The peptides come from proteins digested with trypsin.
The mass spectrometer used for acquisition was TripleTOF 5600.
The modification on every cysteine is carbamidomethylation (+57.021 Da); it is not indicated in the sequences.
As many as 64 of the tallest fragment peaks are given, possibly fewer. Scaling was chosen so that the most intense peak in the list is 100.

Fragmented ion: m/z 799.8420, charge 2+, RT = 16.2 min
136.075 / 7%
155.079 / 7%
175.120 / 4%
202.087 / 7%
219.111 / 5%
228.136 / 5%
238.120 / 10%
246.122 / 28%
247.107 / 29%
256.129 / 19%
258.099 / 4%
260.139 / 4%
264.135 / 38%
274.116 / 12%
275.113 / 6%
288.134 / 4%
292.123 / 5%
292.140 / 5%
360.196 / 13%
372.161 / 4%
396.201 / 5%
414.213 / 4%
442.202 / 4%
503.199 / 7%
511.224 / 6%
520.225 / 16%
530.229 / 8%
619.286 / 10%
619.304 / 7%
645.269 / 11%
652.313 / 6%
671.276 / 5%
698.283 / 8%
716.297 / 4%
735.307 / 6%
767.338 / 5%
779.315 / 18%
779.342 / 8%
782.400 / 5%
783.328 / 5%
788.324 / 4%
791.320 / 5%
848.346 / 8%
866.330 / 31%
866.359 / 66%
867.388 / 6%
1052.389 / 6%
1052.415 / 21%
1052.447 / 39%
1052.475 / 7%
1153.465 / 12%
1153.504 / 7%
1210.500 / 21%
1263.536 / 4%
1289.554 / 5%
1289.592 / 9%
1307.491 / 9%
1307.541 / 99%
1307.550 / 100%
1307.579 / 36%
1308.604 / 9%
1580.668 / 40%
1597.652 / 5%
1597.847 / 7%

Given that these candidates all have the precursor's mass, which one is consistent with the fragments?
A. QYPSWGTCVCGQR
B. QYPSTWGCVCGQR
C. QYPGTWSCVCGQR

Answer: C, QYPGTWSCVCGQR.

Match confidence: 0.99
Peak annotations:
y1 +R: 175.120
y3 +GQ: 360.196
y4 +C: 520.225
y5 +V: 619.304
y6 +C: 779.342
y7 +S: 866.359
y8 +W: 1052.447
y9 +T: 1153.504
y10 +G: 1210.500
y11 +P: 1307.550
y4-NH3: 503.199
y7-H2O: 848.346
y11-H2O: 1289.554
y11-H2O 2+: 645.269
b2-H2O: 274.116
b3-NH3: 372.161
b5-NH3: 530.229
b6-NH3: 716.297
a2: 264.135
p-NH3 2+: 791.320
int(PGT-H2O): 238.120
int(PGT): 256.129
int(TW-CO): 260.139
int(TW): 288.134
immonium Y: 136.075